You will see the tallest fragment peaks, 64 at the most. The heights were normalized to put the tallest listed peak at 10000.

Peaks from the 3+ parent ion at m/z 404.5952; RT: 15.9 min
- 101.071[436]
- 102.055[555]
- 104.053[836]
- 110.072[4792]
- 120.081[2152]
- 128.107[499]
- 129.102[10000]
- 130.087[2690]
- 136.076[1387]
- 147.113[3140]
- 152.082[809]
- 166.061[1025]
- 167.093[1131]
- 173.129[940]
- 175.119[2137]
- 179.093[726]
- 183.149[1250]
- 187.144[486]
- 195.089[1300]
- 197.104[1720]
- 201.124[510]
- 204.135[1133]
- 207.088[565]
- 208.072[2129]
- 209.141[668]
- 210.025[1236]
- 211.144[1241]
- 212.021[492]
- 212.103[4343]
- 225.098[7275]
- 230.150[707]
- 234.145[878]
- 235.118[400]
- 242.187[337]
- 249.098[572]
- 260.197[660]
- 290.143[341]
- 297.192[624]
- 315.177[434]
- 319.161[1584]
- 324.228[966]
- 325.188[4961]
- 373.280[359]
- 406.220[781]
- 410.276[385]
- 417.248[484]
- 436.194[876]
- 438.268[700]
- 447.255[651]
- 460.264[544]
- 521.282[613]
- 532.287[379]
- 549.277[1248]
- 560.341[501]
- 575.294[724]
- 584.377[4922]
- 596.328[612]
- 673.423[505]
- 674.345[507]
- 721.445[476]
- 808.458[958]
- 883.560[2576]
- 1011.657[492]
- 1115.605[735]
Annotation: 147.113 y1 | 204.135 y2 | 319.161 y3 | 447.255 y4 | 560.341 y5 | 673.423 y6 | 883.560 y8 | 1011.657 y9 | 201.124 b2 | 129.102 y1-H2O | 130.087 y1-NH3 | 173.129 a2
Peptide: VTKPLLLKN(deam)GK (confidence 0.99)
Modified residues: deamidation on N9 | Calculated mass: 1210.7649 Da | Precursor error: -0.9 ppm | Backbone bonds with an ion: 8 of 10 | Taxon: Mus musculus

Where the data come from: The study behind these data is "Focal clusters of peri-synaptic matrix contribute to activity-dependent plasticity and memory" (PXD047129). Organism of origin: Mus musculus. Proteins were proteolysed with trypsin. These spectra were measured on Q Exactive HF.